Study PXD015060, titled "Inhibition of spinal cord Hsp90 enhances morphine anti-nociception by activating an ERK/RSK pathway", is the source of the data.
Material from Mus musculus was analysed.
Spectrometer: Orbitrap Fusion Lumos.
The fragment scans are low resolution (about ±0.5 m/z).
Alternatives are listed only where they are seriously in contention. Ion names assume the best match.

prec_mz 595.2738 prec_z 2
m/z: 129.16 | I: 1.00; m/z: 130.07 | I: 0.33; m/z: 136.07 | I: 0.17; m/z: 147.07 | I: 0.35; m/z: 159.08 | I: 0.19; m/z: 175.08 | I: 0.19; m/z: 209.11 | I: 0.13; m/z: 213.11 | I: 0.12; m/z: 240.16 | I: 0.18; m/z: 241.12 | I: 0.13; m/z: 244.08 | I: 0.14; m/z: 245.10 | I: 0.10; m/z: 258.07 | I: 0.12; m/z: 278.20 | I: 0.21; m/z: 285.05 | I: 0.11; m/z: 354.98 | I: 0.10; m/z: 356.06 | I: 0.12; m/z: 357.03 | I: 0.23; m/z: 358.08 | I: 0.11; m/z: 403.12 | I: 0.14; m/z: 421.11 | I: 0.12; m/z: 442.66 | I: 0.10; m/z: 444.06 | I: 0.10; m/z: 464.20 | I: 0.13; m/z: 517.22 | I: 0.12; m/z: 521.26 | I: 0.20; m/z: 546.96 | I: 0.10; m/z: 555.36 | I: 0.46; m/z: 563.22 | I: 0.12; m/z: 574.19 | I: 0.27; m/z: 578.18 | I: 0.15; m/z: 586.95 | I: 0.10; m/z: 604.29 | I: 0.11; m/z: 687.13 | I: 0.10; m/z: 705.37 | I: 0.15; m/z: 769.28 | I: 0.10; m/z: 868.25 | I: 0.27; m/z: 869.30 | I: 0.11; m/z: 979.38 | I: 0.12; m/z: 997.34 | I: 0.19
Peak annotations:
147.07	y(1)
278.20	y(2)
464.20	y(3)
521.26	y(4)
769.28	y(6)
258.07	b(2)
421.11	b(3)
129.16	y(1)-H2O
240.16	b(2)-H2O
403.12	b(3)-H2O
136.07	imm. Y
159.08	imm. W
ID: KEYTM[Oxidation]GWMK - 99%
Elemental formula: C53H80N12O15S2 | Calculated mass: 1188.5308 Da | From protein: NAD-dependent protein deacetylase sirtuin-2 (Sirt2, Q8VDQ8) | Organism: Mus musculus | Precursor neutral mass: 1188.533 Da | Residues the ladder does not order: K1-E2, T4-M5